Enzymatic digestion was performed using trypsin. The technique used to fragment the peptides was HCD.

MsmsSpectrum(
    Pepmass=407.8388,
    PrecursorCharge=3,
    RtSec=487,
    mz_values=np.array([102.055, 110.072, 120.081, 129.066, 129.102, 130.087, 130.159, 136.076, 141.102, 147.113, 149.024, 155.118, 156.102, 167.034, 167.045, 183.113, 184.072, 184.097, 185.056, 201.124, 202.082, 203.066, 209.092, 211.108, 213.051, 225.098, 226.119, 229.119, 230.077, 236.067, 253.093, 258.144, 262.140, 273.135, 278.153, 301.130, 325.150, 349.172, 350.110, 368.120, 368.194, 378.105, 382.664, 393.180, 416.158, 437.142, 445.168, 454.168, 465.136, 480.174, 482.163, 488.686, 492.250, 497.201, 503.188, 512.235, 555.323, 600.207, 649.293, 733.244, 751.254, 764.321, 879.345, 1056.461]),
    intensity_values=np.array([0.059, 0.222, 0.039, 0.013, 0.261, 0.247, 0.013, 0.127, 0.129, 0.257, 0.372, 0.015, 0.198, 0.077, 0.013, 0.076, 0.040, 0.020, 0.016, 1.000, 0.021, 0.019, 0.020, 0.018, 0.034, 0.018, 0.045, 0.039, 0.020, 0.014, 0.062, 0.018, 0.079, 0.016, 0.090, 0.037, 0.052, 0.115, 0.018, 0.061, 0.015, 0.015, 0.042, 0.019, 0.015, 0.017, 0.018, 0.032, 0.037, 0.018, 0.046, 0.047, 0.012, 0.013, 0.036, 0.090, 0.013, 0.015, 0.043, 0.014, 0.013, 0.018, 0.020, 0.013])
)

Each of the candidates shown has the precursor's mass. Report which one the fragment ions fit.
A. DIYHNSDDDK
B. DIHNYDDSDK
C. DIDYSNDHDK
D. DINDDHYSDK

Final answer: D, DINDDHYSDK. Matched b and y fragment ions: 4 for A, 5 for B, 4 for C and 11 for D.

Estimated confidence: near certain
Marked peaks: 110.072 is Imm-H, 129.102 is y1-H2O, 130.087 is y1-NH3, 136.076 is Imm-Y, 147.113 is y1, 185.056 is internal SD-H2O, 201.124 is a2, 202.082 is internal ND-CO, 203.066 is internal SD, 211.108 is b2-H2O, 225.098 is internal DH-CO, 229.119 is b2, 230.077 is internal ND, 253.093 is internal DH, 262.140 is y2, 273.135 is internal HY-CO, 301.130 is internal HY, 325.150 is y5(2+), 349.172 is y3, 368.120 is internal DDH, 382.664 is y6(2+), 416.158 is internal DHY, 482.163 is internal NDDH, 488.686 is y8-NH3(2+), 497.201 is y8(2+), 503.188 is internal DHYS, 512.235 is y4, 649.293 is y5, 764.321 is y6, 879.345 is y7